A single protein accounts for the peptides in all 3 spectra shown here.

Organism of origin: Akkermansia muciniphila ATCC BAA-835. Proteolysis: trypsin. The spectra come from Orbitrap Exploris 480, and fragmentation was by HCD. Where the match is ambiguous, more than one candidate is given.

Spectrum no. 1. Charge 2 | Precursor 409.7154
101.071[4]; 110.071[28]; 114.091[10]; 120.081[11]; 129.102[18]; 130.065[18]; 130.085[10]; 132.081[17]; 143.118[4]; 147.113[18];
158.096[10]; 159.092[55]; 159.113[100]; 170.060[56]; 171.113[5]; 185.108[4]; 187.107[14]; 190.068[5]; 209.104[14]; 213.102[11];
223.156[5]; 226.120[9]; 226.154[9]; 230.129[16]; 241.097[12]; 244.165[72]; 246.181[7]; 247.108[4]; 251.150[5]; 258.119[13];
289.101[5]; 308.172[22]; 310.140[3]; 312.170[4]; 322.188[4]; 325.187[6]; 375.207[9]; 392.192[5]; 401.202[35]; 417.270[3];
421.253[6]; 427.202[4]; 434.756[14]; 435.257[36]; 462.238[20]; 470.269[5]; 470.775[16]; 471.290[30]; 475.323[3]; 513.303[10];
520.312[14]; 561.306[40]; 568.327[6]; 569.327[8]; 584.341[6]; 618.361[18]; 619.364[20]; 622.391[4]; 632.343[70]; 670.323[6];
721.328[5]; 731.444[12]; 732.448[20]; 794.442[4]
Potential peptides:
  WAVSMPK | firm
Fragment assignments: 147.113: y1+, 244.165: y2+, 375.207: y3+, 462.238: y4+, 561.306: y5+, 632.343: y6+, 129.102: y1-H2O+, 130.085: y1-NH3+, 226.154: y2-H2O+, 230.129: a2+, 401.202: p-NH3++, 159.092: imm(W)

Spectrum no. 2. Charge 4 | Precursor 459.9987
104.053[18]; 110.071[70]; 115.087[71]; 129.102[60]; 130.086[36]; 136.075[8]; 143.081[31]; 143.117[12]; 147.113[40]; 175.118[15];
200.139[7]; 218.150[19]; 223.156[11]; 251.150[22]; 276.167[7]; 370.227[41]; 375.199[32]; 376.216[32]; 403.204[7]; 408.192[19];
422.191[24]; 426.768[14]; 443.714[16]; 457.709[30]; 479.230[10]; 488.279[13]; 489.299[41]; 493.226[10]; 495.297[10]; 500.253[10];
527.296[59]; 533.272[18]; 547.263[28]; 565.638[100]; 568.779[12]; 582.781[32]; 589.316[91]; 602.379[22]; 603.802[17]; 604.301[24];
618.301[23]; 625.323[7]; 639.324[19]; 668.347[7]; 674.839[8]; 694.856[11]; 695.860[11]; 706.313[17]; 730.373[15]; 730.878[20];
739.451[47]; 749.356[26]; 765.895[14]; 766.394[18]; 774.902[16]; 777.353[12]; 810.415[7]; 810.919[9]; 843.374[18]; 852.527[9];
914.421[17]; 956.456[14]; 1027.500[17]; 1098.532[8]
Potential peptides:
  AADGRDVYHIHIISAAK | firm
Fragment assignments: 147.113: y1+, 218.150: y2+, 376.216: y4+, 489.299: y5+, 602.379: y6+, 739.451: y7+, 370.227: y7++, 852.527: y8+, 426.768: y8++, 495.297: y9++, 527.296: y14+++, 565.638: y15+++, 589.316: y16+++, 143.081: b2+, 493.226: b9++, 1098.532: b10+, 618.301: b11++, 674.839: b12++, 774.902: b14++, 810.415: b15++, 129.102: y1-H2O+, 130.086: y1-NH3+, 200.139: y2-H2O+, 765.895: b14-H2O++, 766.394: b14-NH3++, 115.087: a2+, 223.156: HI-CO internal, 251.150: HI internal, 110.071: imm(H), 136.075: imm(Y), 810.919: b15++ 13C

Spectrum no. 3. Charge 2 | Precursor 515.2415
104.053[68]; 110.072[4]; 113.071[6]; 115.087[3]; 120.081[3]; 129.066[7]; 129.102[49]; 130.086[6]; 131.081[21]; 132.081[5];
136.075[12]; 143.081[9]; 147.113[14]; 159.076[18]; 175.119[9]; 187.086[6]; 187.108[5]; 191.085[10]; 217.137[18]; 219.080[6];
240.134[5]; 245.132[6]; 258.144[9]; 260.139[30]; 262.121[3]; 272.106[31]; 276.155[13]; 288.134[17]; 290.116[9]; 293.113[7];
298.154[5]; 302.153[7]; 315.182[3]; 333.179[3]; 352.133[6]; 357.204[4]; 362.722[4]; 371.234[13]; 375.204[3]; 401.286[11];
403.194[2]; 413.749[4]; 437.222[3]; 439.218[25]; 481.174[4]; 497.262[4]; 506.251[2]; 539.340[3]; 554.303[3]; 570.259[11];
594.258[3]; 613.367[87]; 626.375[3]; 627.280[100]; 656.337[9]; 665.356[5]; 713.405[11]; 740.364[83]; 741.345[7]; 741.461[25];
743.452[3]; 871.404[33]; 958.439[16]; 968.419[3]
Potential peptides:
  ASMLGMYEK | firm
Fragment assignments: 147.113: y1+, 276.155: y2+, 439.218: y3+, 570.259: y4+, 627.280: y5+, 740.364: y6+, 871.404: y7+, 958.439: y8+, 159.076: b2+, 290.116: b3+, 129.102: y1-H2O+, 130.086: y1-NH3+, 258.144: y2-H2O+, 272.106: b3-H2O+, 131.081: a2+, 262.121: a3+, 191.085: SM-CO internal, 217.137: ML-CO internal, 219.080: SM internal, 245.132: ML internal, 293.113: YE internal, 302.153: MLG internal, 352.133: GMY internal, 481.174: GMYE internal, 104.053: imm(M), 136.075: imm(Y)

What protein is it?
Uncharacterized protein (Amuc_0513, B2UNY1).

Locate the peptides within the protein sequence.
ASMLGMYEK (416-424), WAVSMPK (644-650), AADGRDVYHIHIISAAK (717-733).

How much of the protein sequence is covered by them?
33 of 733 residues; coverage 5%.